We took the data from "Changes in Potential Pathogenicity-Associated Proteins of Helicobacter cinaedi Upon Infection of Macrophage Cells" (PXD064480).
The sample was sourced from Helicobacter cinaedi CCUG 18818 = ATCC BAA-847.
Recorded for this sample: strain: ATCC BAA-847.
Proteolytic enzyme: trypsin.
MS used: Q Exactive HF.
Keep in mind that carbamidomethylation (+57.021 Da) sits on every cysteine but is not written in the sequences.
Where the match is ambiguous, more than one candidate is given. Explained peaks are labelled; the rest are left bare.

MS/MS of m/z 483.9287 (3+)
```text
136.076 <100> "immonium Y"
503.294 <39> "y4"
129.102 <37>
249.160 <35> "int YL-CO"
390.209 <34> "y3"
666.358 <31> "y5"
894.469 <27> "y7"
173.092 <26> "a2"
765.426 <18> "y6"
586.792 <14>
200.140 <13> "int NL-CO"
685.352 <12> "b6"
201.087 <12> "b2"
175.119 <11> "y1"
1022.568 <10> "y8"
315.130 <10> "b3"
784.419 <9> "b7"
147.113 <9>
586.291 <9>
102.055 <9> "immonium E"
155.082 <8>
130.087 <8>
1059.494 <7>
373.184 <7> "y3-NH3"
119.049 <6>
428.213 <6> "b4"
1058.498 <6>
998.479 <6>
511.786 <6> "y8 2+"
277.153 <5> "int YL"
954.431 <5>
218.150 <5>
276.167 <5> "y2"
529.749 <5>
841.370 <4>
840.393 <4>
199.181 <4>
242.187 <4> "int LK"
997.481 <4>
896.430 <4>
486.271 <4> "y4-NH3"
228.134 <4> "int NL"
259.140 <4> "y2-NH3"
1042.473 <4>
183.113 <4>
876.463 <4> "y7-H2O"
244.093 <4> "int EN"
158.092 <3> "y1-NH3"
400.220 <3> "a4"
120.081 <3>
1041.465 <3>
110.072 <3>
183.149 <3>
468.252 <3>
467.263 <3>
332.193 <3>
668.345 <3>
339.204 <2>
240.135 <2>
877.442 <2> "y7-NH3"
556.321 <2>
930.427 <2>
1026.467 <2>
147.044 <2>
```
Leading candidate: AENLKEVYLNTR, probability 0.99
Mods: none; Chemical formula: C63H104N18O21; Theoretical neutral mass: 1448.7623 Da; Precursor mass error: +1.3 ppm; Share of listed intensity explained: 70%; Organism: Helicobacter cinaedi; Observed mass: 1448.764 Da; Stretches of unproven order: A1-E2